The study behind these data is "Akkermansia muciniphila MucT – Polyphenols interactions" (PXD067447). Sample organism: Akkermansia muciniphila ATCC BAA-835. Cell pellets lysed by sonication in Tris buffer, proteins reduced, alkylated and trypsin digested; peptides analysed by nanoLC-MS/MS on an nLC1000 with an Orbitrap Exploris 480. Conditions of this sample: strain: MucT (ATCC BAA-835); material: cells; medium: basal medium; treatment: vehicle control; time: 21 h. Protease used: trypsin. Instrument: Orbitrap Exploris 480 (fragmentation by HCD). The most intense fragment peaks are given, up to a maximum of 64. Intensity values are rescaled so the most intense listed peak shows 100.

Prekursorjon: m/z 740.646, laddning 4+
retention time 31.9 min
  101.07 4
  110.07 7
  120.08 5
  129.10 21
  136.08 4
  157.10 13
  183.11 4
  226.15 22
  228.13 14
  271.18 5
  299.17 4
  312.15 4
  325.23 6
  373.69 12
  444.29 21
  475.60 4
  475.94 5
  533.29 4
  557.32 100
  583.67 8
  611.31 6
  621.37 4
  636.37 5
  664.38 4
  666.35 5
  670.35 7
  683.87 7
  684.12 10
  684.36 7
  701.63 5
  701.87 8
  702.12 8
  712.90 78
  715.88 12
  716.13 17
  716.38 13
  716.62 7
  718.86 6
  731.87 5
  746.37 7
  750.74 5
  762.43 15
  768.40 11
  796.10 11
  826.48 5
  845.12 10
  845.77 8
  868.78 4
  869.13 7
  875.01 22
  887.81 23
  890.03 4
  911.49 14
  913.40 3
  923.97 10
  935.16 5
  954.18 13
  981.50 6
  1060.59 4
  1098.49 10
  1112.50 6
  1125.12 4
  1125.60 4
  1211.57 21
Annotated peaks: 444.29 = y4 | 557.32 = y10++ | 664.38 = y12++ | 712.90 = y13++ | 475.60 = y13+++ | 762.43 = y14++ | 826.48 = y15++ | 875.01 = y16++ | 583.67 = y16+++ | 621.37 = y17+++ | 1060.59 = y19++ | 1125.12 = y20++ | 796.10 = y21+++ | 845.12 = y22+++ | 887.81 = y24+++ | 911.49 = y25+++ | 683.87 = y25++++ | 935.16 = y26+++ | 701.63 = y26++++ | 954.18 = y27+++ | 715.88 = y27++++ | 157.10 = b2 | 228.13 = b3 | 299.17 = b4 | 1098.49 = b11 | 1211.57 = b12 | 718.86 = b14++ | 768.40 = b15++ | 923.97 = b18++ | 129.10 = a2 | 271.18 = a4 | 226.15 = PK internal | 312.15 = PVD internal | 325.23 = PKV internal | 636.37 = PKVPVD internal | 670.35 = PTSLRD internal | 110.07 = imm. H | 120.08 = imm. F | 475.94 = y13+++ M+1 | 684.12 = y25++++ M+1 | 701.87 = y26++++ M+1 | 702.12 = y26++++ M+2 | 716.13 = y27++++ M+1 | 716.38 = y27++++ M+2
Proposed peptides:
1) VGAAGAFHEEELPKVPVDPTSLRDVRGL: 0.99
Calculated monoisotopic mass: 2958.5563 Da
Intensity explained: 84%
Bonds covered: 16 of 27
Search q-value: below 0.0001
Observed mass: 2958.555 Da
Residues the ladder does not order: G5-A6, V17-D18, P19-D24, V25-L28